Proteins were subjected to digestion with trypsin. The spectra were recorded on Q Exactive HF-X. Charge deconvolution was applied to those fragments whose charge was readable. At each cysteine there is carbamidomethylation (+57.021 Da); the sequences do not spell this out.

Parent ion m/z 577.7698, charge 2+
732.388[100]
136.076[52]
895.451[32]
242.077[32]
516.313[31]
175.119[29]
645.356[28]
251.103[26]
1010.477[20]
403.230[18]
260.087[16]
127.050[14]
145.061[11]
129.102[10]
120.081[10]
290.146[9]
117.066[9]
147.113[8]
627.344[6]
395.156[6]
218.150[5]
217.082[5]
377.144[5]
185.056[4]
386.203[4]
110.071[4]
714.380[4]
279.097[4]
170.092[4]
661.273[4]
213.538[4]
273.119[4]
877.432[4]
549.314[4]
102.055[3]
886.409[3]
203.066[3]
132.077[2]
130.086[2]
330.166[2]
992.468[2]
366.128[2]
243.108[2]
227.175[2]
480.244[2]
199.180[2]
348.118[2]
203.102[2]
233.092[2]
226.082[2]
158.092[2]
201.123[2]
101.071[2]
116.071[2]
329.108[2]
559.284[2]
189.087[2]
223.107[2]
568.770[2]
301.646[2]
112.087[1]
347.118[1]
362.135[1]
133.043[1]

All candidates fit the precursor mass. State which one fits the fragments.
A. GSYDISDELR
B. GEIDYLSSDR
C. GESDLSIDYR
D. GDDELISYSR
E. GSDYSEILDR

Answer: E, GSDYSEILDR. Looking at matched b and y ions, we get 4 for A, 2 for B, 1 for C, 1 for D and 10 for E.

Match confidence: secure, 99%
Annotated peaks: 732.388: y6 | 136.076: immonium Y | 895.451: y7 | 242.077: b3-H2O | 516.313: y4 | 175.119: y1 | 645.356: y5 | 251.103: internal YS | 1010.477: y8 | 403.230: y3 | 260.087: b3 | 127.050: b2-H2O | 145.061: b2 | 290.146: y2 | 117.066: a2 | 627.344: y5-H2O | 217.082: internal SE | 185.056: internal SD-H2O | 386.203: y3-NH3 | 714.380: y6-H2O | 279.097: internal DY | 273.119: y2-NH3 | 102.055: immonium E | 203.066: internal SD | 330.166: internal SEI | 992.468: y8-H2O | 366.128: internal SDY | 227.175: internal IL | 199.180: internal IL-CO | 348.118: internal SDY-H2O | 233.092: internal YS-H2O | 158.092: y1-NH3 | 189.087: internal SE-CO | 223.107: internal YS-CO | 568.770: prec-H2O²⁺ | 112.087: immonium R-NH3